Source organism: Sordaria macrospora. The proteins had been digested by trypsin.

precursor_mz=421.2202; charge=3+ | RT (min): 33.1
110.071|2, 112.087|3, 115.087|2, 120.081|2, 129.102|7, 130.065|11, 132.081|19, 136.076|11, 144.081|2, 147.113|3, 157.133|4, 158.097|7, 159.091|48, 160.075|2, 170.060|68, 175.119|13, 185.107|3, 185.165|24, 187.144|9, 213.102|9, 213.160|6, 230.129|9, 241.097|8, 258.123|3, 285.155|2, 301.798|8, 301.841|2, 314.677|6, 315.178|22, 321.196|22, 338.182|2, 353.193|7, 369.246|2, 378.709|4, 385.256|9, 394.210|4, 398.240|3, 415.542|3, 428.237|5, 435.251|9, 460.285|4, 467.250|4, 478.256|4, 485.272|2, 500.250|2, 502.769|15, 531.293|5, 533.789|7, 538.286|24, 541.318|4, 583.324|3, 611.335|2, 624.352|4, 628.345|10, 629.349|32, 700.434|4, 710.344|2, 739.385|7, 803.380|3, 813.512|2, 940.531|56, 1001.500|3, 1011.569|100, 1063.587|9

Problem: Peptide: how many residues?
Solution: Residue count: 10.

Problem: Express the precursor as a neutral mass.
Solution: Result 1260.639 Da; calc: (m/z − 1.00728) × 3.

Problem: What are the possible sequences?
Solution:
1. WAALDM(ox)INRR, probability 0.99

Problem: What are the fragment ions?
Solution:
mz,ion
112.09,imm(R-NH3)
159.09,imm(W)
175.12,y1
230.13,a2
258.12,b2
321.20,y5-CH4SO++
353.19,y5++
415.54,p-NH3+++
428.24,y3-NH3
435.25,y7-CH4SO++
467.25,y7++
502.77,y8++
538.29,y9++
541.32,y4-NH3
803.38,y6-NH3
940.53,y8-CH4SO
1011.57,y9-CH4SO